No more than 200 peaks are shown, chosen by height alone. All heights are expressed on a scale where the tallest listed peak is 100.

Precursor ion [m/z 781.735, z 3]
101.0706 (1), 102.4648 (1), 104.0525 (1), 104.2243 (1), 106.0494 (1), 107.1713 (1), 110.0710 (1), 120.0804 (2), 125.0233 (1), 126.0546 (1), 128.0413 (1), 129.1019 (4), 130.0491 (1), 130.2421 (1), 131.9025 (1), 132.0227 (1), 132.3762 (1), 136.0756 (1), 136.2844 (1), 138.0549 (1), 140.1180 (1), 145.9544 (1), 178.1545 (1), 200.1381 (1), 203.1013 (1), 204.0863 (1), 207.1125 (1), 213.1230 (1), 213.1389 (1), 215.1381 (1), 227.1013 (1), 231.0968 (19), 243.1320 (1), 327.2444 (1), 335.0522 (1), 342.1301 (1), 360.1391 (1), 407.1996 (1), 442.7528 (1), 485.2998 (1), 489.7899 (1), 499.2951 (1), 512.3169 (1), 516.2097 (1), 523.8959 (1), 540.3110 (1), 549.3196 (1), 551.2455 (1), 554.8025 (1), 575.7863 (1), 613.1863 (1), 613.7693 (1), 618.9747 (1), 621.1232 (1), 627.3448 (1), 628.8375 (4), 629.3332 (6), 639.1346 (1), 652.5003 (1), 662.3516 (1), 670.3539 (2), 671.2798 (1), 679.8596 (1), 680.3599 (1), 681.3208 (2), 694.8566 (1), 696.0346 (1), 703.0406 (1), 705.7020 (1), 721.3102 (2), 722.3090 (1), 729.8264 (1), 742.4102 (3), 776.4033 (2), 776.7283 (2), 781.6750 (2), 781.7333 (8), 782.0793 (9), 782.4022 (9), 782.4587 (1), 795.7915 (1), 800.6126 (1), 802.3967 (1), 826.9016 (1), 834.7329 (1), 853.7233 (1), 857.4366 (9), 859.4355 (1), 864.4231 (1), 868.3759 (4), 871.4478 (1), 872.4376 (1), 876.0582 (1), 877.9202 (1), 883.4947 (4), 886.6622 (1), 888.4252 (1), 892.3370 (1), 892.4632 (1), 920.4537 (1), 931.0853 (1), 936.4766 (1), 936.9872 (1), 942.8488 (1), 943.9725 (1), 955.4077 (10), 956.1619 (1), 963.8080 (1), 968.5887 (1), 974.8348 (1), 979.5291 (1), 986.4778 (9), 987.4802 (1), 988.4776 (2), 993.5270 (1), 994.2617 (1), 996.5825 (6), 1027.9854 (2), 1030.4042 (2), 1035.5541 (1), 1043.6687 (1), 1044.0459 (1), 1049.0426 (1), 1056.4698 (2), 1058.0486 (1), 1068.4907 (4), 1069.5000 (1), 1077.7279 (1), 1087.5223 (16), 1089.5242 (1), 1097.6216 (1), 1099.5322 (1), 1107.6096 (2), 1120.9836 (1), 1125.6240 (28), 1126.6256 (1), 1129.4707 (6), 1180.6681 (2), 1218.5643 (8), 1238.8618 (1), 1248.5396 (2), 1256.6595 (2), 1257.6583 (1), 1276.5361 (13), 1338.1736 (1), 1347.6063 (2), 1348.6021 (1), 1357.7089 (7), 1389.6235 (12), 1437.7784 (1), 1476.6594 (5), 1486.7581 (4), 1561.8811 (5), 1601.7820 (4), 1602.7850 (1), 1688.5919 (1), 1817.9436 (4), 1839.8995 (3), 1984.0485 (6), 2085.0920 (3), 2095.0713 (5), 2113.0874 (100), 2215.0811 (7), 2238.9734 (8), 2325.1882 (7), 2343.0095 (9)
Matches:
  KQLRVEELEMTEDIRLEPD: confident
Formula: C99H167N27O36S; Explained intensity: 57%; Bonds covered: 10 of 18; From protein: Golgi apparatus protein 1 (GLG1, A0AAA9SE43); Location: 837-855; Species: Bos taurus; Precursor neutral mass: 2342.183 Da; Order not shown by the fragments: Q2-E7, I14-L16, P18-D19
Ion assignments: 231.0968 y2, 360.1391 y3, 742.4102 y6, 857.4366 y7, 986.4778 y8, 1087.5223 y9, 1218.5643 y10, 1347.6063 y11, 2215.0811 y18, 883.4947 b7, 996.5825 b8, 1125.6240 b9, 1256.6595 b10, 628.8375 b10^2, 1357.7089 b11, 1486.7581 b12, 1601.7820 b13, 1984.0485 b16, 2113.0874 b17, 342.1301 y3-18, 1099.5322 y18-17^2, 120.0804 b2-18^2, 489.7899 b8-18^2, 1107.6096 b9-18, 554.8025 b9-17^2, 670.3539 b11-18^2, 2095.0713 b17-18, 968.5887 a8, 1097.6216 a9, 2085.0920 a17, 781.7333 precursor^3, 215.1381 int EL-28, 227.1013 int EP, 243.1320 int EL, 512.3169 int IRLE, 101.0706 imm Q, 104.0525 imm M, 987.4802 y8 iso1, 1126.6256 b9 iso1, 1257.6583 b10 iso1, 1348.6021 y11 iso1, 1602.7850 b13 iso1

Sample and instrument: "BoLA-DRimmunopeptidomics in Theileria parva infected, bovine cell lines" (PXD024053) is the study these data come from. Origin (species): Bos taurus. Digestion protocol: none (no protease).